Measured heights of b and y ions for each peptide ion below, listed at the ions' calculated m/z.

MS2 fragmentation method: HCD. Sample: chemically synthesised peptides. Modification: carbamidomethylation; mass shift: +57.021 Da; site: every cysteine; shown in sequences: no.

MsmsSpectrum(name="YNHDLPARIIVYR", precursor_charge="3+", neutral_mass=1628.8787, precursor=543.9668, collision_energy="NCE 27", data={
    676.893: (100, "y11++"),
    608.364: (79, "y10++"),
    550.851: (68, "y9++"),
    494.309: (22, "y8++"),
    278.114: (14, "b2+"),
    733.915: (14, "y12++"),
    415.172: (12, "b3+"),
    530.199: (11, "b4+"),
    550.335: (6, "y4+"),
    175.119: (4, "y1+"),
    643.283: (4, "b5+"),
    663.419: (4, "y5+"),
    437.251: (1, "y3+"),
    540.783: (1, "b9++"),
    646.859: (1, "b11++")
})

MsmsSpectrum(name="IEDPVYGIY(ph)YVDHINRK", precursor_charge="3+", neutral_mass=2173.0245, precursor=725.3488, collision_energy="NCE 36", data={
    667.400: (100, "y5+"),
    810.882: (85, "y12++"),
    729.350: (60, "y11++"),
    243.134: (54, "b2+"),
    782.427: (44, "y6+"),
    1044.558: (35, "y8+"),
    147.113: (34, "y1+"),
    908.943: (31, "y14++"),
    358.161: (30, "b3+"),
    1287.588: (27, "y9+"),
    530.341: (25, "y4+"),
    881.495: (24, "y7+"),
    1457.694: (23, "y11+"),
    644.298: (13, "y9++"),
    700.840: (13, "y10++"),
    860.416: (12, "y13++"),
    417.257: (10, "y3+")
})

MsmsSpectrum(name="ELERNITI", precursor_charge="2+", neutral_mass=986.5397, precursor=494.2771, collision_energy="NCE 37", data={
    642.321: (100, "b5+"),
    132.102: (64, "y1+"),
    233.150: (52, "y2+"),
    745.420: (36, "y6+"),
    755.405: (21, "b6+"),
    243.134: (9, "b2+"),
    856.452: (9, "b7+"),
    528.278: (4, "b4+")
})

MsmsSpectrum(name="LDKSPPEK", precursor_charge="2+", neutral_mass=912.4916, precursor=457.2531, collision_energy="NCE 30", data={
    470.261: (100, "y4+"),
    557.293: (90, "y5+"),
    800.415: (67, "y7+"),
    685.388: (53, "y6+"),
    343.198: (52, "y6++"),
    400.711: (46, "y7++"),
    147.113: (42, "y1+"),
    373.208: (28, "y3+"),
    229.118: (12, "b2+"),
    444.245: (11, "b4+"),
    767.393: (10, "b7+")
})

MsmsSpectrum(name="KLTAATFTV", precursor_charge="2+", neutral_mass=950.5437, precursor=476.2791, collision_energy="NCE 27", data={
    733.424: (100, "b7+"),
    219.134: (73, "y2+"),
    834.472: (59, "b8+"),
    118.086: (51, "y1+"),
    586.356: (34, "b6+"),
    417.740: (16, "b8++"),
    485.308: (16, "b5+"),
    343.234: (6, "b3+"),
    414.271: (5, "b4+"),
    242.186: (4, "b2+"),
    366.202: (4, "y3+"),
    367.216: (2, "b7++")
})

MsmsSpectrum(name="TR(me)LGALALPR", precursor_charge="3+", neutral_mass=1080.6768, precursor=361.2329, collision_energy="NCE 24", data={
    456.293: (100, "y4+"),
    513.314: (84, "b5+"),
    272.172: (57, "y2+"),
    385.256: (39, "y3+"),
    626.398: (30, "b6+"),
    697.436: (28, "y7+"),
    175.119: (12, "y1+"),
    442.277: (9, "b4+"),
    569.377: (9, "y5+"),
    285.192: (4, "y5++"),
    193.132: (3, "y3++"),
    257.161: (3, "b5++"),
    313.703: (3, "b6++"),
    349.221: (3, "y7++"),
    136.589: (2, "y2++"),
    228.650: (2, "y4++")
})

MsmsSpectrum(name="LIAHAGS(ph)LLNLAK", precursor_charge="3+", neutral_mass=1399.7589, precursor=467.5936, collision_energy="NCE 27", data={
    587.803: (100, "y11++"),
    445.277: (62, "y4+"),
    644.345: (59, "y12++"),
    552.284: (39, "y10++"),
    435.271: (32, "b4+"),
    558.361: (30, "y5+"),
    218.150: (22, "y2+"),
    147.113: (21, "y1+"),
    227.175: (21, "b2+"),
    331.234: (18, "y3+"),
    966.502: (18, "y9+"),
    895.465: (6, "y8+"),
    671.445: (5, "y6+"),
    843.412: (5, "b8+"),
    1070.539: (4, "b10+"),
    279.684: (3, "y5++"),
    506.309: (3, "b5+"),
    535.773: (3, "b10++"),
    730.328: (3, "b7+"),
    563.330: (2, "b6+"),
    592.315: (2, "b11++")
})

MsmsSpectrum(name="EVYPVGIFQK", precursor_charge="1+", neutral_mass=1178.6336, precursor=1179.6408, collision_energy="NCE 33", data={
    788.466: (100, "y7+"),
    422.240: (71, "y3+"),
    592.345: (58, "y5+"),
    951.530: (37, "y8+"),
    229.118: (22, "b2+"),
    535.324: (16, "y4+"),
    645.324: (16, "b6+"),
    275.171: (15, "y2+"),
    392.182: (13, "b3+"),
    489.234: (9, "b4+"),
    758.408: (9, "b7+"),
    147.113: (8, "y1+")
})

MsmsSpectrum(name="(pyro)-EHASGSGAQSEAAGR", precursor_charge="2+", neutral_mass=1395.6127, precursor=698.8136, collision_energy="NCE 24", data={
    320.135: (100, "b3+"),
    249.098: (94, "b2+"),
    846.406: (94, "y9+"),
    1077.492: (94, "y12+"),
    990.460: (82, "y11+"),
    407.167: (78, "b4+"),
    590.289: (64, "y6+"),
    1148.529: (63, "y13+"),
    718.348: (56, "y7+"),
    933.438: (54, "y10+"),
    551.221: (49, "b6+"),
    232.140: (45, "y2+"),
    679.279: (45, "b8+"),
    807.338: (44, "b9+"),
    374.215: (42, "y4+"),
    464.189: (37, "b5+"),
    303.178: (36, "y3+"),
    1165.487: (31, "b13+"),
    1094.450: (24, "b12+"),
    503.257: (23, "y5+"),
    789.385: (23, "y8+"),
    608.242: (20, "b7+"),
    574.768: (18, "y13++"),
    1023.413: (18, "b11+"),
    894.370: (15, "b10+"),
    1222.508: (12, "b14+"),
    175.119: (7, "y1+")
})

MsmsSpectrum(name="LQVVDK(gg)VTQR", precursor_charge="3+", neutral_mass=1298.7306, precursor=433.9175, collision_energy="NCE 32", data={
    404.225: (100, "y3+"),
    860.458: (65, "y6+"),
    503.294: (58, "y4+"),
    242.150: (57, "b2+"),
    175.119: (35, "y1+"),
    959.527: (23, "y7+"),
    745.432: (18, "y5+"),
    303.178: (13, "y2+"),
    430.733: (12, "y6++"),
    341.218: (10, "b3+"),
    480.267: (10, "y7++"),
    373.219: (5, "y5++")
})

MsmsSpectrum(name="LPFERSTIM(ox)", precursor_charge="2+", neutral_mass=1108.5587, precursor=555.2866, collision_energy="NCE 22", data={
    498.745: (100, "y8++"),
    899.429: (26, "y7+"),
    166.053: (18, "y1+"),
    944.520: (18, "b8+"),
    996.482: (9, "y8+"),
    211.144: (8, "b2+"),
    450.218: (8, "y7++"),
    752.361: (6, "y6+"),
    831.436: (6, "b7+"),
    472.764: (4, "b8++"),
    279.137: (3, "y2+"),
    623.318: (3, "y5+"),
    358.213: (2, "b3+"),
    487.255: (1, "b4+"),
    643.356: (1, "b5+")
})